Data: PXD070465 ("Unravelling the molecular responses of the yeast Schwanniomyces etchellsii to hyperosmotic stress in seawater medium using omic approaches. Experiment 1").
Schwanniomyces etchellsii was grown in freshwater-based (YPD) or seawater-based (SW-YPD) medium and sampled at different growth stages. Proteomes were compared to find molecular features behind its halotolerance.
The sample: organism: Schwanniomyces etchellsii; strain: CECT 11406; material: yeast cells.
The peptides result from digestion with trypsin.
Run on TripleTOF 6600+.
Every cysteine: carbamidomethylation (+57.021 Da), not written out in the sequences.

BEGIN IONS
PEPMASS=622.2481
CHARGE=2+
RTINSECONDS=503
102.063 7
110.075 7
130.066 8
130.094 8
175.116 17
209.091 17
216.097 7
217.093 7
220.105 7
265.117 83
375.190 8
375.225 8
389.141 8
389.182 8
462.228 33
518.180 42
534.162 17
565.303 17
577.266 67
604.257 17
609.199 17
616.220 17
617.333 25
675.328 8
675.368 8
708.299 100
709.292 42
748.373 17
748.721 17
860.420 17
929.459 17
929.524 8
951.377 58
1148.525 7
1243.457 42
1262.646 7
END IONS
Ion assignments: 175.12 (y(1)); 265.12 (a(2)); 389.14 (b(3)-18); 462.23 (y(4)); 518.18 (b(4)-18); 577.27 (y(5)); 708.30 (y(6)); 951.38 (y(8))
First choice: EYNEMDDATR
How sure: 0.99
Close rivals: none close
Mods: none | Formula: C49H74N14O22S | Calculated mass: 1242.4823 Da | Share of listed intensity explained: 51% | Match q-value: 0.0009 | Stretches of unproven order: E1-Y2, N3-E4, D7-T9